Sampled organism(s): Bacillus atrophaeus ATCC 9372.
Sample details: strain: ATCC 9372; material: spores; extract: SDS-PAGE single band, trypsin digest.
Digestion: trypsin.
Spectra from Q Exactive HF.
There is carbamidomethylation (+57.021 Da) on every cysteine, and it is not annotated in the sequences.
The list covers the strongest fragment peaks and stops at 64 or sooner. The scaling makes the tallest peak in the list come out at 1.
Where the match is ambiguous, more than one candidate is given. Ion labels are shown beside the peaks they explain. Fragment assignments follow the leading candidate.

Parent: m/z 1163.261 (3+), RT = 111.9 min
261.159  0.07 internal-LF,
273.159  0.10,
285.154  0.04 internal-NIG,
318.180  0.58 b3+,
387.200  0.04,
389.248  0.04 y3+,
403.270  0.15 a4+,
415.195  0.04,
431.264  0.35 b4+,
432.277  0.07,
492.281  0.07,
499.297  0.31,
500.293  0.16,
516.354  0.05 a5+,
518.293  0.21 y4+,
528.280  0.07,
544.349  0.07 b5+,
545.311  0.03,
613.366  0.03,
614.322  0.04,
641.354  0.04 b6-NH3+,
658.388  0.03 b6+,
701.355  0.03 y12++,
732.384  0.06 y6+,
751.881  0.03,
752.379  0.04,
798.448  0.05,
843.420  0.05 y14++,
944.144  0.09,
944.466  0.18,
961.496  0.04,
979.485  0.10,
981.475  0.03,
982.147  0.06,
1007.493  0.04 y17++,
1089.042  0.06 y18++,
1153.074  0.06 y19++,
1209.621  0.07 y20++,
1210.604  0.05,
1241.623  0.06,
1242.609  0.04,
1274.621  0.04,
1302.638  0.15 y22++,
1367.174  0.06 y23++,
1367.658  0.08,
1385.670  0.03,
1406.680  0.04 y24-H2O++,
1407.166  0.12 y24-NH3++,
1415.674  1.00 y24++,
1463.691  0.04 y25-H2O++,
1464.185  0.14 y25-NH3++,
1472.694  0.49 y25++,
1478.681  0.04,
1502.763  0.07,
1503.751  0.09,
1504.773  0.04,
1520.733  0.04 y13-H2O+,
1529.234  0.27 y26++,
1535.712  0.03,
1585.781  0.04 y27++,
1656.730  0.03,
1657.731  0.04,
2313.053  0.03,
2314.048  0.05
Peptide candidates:
* GLFIINPEGELQYQTVFHNNIGRDVDETLR (prob. 99%)
Calculated monoisotopic mass: 3486.7532 Da | Bond coverage: 15 of 29 | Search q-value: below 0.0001 | Organism: Bacillus atrophaeus | Stretches of unproven order: G1-F3, G9-E10, Q14-V16, F17-H18, N19-D24, V25-D26, T28-R30